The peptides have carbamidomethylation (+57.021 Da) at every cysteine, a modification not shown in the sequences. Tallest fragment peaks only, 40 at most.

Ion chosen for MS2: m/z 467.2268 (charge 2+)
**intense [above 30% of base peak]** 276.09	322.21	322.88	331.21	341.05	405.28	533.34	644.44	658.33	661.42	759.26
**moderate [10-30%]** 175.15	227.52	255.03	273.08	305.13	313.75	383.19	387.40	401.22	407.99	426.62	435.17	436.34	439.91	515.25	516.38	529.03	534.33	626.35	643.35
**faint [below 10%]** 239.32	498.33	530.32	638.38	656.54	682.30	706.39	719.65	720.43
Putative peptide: [Formyl]-MIQQETR
Assignment confidence: 0.90
Mods: formylation on the N-terminus
Elemental formula: C37H64N12O14S
Error: +0.5 ppm
Intensity explained: 58%
Cleavages seen: 5 of 6
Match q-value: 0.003
Organism: Bacillus subtilis
Order not fixed by the main ion series: M1-I2
Peak identities: y4 533.34, y5 661.42, y2 276.09, y3 405.28, y5(2+) 331.21, b5 658.33, b6 759.26, b2 273.08, b2-H2O 255.03, b3 401.22, y5-H2O 643.35, y4-H2O 515.25, y4 iso1 534.33, y1 175.15, b3-H2O 383.19

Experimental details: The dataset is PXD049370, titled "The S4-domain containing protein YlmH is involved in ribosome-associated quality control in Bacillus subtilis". The sample was taken from Bacillus subtilis subsp. subtilis str. 168. Conditions of this sample: strain: 168; material: cells; medium: LB; extract: anti-FLAG affinity pull-down, in-gel tryptic digest. Digestion protease: trypsin. Data acquired on Q Exactive Plus. Fragment m/z values are accurate only to about 0.5.